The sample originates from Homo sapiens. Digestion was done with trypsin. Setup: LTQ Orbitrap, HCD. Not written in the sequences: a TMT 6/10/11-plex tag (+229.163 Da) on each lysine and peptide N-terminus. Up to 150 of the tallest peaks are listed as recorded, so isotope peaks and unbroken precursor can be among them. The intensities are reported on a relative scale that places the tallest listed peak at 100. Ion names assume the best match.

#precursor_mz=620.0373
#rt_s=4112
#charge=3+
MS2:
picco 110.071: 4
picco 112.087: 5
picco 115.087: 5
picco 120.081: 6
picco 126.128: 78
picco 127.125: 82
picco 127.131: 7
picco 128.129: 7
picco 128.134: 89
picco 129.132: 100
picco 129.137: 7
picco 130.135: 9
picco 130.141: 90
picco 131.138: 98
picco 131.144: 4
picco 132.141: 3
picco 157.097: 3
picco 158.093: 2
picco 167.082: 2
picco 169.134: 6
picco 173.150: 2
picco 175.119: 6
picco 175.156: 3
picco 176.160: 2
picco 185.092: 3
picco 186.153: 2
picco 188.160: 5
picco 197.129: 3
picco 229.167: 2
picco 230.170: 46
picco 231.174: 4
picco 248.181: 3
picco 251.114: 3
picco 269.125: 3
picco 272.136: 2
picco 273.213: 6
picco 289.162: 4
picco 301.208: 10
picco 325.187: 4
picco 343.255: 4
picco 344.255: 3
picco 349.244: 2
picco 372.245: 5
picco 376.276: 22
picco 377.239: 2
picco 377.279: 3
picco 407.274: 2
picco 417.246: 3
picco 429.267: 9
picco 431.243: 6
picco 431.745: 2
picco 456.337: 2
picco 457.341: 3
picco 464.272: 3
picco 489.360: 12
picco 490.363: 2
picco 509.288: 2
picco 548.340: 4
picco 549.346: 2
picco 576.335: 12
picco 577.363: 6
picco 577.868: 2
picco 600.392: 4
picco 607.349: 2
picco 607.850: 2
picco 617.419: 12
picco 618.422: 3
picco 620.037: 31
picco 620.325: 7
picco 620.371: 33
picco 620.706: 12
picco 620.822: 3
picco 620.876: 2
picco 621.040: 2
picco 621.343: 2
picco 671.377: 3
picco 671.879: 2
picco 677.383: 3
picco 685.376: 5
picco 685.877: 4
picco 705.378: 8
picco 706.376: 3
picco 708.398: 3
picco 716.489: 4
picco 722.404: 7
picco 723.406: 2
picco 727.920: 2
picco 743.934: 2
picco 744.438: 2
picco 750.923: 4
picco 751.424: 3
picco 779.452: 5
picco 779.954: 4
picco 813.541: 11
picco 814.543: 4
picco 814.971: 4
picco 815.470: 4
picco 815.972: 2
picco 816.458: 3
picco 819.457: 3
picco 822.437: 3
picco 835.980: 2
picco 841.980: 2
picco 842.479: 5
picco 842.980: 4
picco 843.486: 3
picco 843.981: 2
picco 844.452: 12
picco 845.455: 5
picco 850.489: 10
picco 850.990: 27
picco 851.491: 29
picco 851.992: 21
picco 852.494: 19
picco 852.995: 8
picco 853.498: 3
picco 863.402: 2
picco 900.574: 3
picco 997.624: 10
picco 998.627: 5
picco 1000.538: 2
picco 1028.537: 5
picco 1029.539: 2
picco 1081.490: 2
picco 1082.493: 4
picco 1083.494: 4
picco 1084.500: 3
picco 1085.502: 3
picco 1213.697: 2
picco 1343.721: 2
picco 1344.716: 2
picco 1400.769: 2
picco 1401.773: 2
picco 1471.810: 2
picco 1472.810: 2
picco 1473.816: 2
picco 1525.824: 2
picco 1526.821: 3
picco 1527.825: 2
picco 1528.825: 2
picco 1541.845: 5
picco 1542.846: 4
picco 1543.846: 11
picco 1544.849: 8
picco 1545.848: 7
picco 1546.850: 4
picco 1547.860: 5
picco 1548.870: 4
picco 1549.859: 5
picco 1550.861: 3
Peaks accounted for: 376.276 (y1), 489.360 (y2), 617.419 (y3), 716.489 (y4), 813.541 (y5), 407.274 (y5²⁺), 900.574 (y6), 997.624 (y7), 577.363 (y8²⁺), 743.934 (y11²⁺), 779.452 (y12²⁺), 301.208 (b1), 372.245 (b2), 429.267 (b3), 576.335 (b4), 705.378 (b5), 431.243 (b6²⁺), 685.376 (b11²⁺), 600.392 (y3-NH3), 844.452 (b6-NH3), 1028.537 (b8-NH3), 273.213 (a1), 548.340 (a4), 677.383 (a5), 620.037 (parent³⁺), 325.187 (int(PVQ)), 112.087 (imm. R-NH3), 120.081 (imm. F), 230.170 (tag ion), 126.128 (reporter), 127.125 (reporter), 127.131 (reporter), 128.129 (reporter), 128.134 (reporter), 129.132 (reporter), 129.137 (reporter), 130.135 (reporter), 130.141 (reporter), 131.138 (reporter), 131.144 (reporter), 132.141 (reporter+i), 231.174 (tag ion+i), 377.279 (y1+i), 431.745 (b6²⁺+i), 490.363 (y2+i), 549.346 (a4+i), 577.868 (y8²⁺+i), 618.422 (y3+i), 620.371 (parent³⁺+i), 620.706 (parent³⁺+2i), 621.040 (parent³⁺+3i), 685.877 (b11²⁺+i), 706.376 (b5+i), 744.438 (y11²⁺+i), 779.954 (y12²⁺+i), 814.543 (y5+i), 845.455 (b6-NH3+i), 998.627 (y7+i), 1029.539 (b8-NH3+i)
Possible identities:
* AAGFERPSPVQLK - firm, 99%
Modifications: only the fixed ones
Formula: C79[13C]8H142N20[15N]2O22
Monoisotopic mass: 1857.0878 Da
Explained intensity: 71%
Backbone bonds with an ion: 12 of 12
Species: Homo sapiens
Neutral mass: 1857.090 Da